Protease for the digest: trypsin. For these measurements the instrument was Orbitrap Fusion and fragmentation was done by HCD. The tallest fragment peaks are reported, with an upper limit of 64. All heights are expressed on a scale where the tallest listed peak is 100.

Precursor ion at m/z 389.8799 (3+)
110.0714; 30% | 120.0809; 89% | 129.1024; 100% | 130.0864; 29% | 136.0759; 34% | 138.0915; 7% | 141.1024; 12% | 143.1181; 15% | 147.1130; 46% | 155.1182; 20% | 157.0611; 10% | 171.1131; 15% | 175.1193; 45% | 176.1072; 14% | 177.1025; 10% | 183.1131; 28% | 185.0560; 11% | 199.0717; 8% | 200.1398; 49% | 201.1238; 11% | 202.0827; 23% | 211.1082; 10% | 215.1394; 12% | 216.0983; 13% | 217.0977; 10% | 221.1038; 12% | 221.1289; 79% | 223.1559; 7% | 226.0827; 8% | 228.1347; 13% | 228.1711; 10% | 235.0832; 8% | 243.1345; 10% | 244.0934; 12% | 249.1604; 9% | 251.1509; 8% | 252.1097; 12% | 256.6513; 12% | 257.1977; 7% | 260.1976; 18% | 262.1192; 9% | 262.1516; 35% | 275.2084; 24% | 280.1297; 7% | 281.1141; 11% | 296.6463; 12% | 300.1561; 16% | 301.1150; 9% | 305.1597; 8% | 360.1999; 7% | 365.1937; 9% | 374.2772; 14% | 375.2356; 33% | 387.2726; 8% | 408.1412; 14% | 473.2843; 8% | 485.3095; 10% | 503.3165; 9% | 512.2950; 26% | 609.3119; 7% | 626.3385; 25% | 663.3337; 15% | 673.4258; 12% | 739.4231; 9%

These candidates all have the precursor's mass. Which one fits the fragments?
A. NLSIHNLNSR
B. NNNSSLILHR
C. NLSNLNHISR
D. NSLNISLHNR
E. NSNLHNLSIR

C

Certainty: near certain
Fragment annotation: 110.0714: imm(H), 175.1193: y1, 200.1398: a2, 211.1082: b2-NH3, 228.1347: b2, 256.6513: y4++, 262.1516: y2, 305.1597: y5-NH3++, 365.1937: int. LNH, 375.2356: y3, 512.2950: y4, 609.3119: y5-NH3, 626.3385: y5, 739.4231: y6